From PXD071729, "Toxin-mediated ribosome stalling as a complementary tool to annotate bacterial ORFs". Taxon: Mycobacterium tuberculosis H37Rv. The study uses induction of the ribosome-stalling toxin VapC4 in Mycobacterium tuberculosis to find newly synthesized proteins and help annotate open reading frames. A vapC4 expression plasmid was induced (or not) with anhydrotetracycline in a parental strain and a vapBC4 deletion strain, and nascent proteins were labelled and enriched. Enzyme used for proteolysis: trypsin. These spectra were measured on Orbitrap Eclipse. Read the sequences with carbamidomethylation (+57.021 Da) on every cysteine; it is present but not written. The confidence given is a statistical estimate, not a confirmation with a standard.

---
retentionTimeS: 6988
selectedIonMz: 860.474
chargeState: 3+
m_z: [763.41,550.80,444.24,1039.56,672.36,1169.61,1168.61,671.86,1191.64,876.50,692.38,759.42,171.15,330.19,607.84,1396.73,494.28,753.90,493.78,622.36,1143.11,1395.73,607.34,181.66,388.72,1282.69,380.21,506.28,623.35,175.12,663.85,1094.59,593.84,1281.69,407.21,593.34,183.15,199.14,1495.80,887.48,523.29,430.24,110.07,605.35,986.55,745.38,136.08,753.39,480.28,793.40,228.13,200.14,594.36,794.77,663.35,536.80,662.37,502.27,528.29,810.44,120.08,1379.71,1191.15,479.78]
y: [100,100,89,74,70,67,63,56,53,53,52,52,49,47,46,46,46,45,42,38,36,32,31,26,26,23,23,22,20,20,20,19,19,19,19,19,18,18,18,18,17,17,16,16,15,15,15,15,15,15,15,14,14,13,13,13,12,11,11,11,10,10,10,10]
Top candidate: VVPPGTGIVHQVNIEYLASVVMTR
Conf.: 99%
Modified residues: none
Cleavages seen: 13 of 23
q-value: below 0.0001
Source protein: Aconitate hydratase A (acn, O53166)
Taxon: Mycobacterium tuberculosis
Measured neutral mass: 2578.400 Da
Residues whose order the peaks leave open: P3-G7, I8-V12, M22-T23
Ion assignments: y7 763.41, y9 1039.56, y10+i 1169.61, y10 1168.61, y8 876.50, y6 692.38, a2 171.15, y12+i 1396.73, y12 1395.73, y11+i 1282.69, y4 506.28, y1 175.12, y11 1281.69, y3 407.21, b2 199.14, internal-PPGTGI 523.29, y8-NH3(2+) 430.24, Imm-H 110.07, y5 605.35, y17(2+) 986.55, Imm-Y 136.08